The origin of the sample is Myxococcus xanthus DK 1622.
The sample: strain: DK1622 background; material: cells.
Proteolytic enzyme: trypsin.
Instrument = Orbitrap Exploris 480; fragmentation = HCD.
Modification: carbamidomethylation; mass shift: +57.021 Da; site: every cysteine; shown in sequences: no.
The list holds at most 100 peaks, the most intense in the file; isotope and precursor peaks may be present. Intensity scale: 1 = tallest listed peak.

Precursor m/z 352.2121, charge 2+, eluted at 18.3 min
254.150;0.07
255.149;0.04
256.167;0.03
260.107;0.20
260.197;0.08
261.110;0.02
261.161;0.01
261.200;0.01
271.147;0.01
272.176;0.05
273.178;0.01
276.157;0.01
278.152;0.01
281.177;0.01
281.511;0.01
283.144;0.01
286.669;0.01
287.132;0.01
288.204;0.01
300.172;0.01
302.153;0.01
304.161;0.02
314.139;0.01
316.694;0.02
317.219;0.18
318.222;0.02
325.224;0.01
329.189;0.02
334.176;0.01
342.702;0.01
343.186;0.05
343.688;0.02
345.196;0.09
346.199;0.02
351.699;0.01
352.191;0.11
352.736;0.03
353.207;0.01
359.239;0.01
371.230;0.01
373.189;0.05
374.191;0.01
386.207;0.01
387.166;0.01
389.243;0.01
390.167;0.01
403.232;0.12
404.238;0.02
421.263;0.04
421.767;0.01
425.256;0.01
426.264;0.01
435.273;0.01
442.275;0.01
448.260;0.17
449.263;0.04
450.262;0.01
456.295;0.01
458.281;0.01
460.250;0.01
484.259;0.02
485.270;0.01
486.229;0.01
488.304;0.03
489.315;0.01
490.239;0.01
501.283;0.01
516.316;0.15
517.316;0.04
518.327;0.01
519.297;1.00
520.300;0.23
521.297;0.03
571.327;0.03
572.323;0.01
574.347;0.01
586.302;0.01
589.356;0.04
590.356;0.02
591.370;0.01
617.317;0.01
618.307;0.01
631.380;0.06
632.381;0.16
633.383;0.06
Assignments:
260.197  y2 +LK
317.219  y3 +G
448.260  y4 +M
519.297  y5 +A
632.381  y6 +L
316.694  y6 2+
256.167  b3 +ALA
260.107  internal-AMG
302.153  internal-MGL
373.189  internal-LAMG
261.110  internal-AMG iso1
261.200  y2 iso1
318.222  y3 iso1
374.191  internal-LAMG iso1
449.263  y4 iso1
520.300  y5 iso1
633.383  y6 iso1
Sequences that fit:
* ALAMGLK (0.99)
Modified residues: none
Molecular formula: C31H58N8O8S
Precursor mass error: -0.3 ppm
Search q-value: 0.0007
Source protein: Large ribosomal subunit assembly factor BipA (typA, Q1D6Z7)
Location: 118-124
Protein's organism: Myxococcus xanthus
Order taken from the database: L6-K7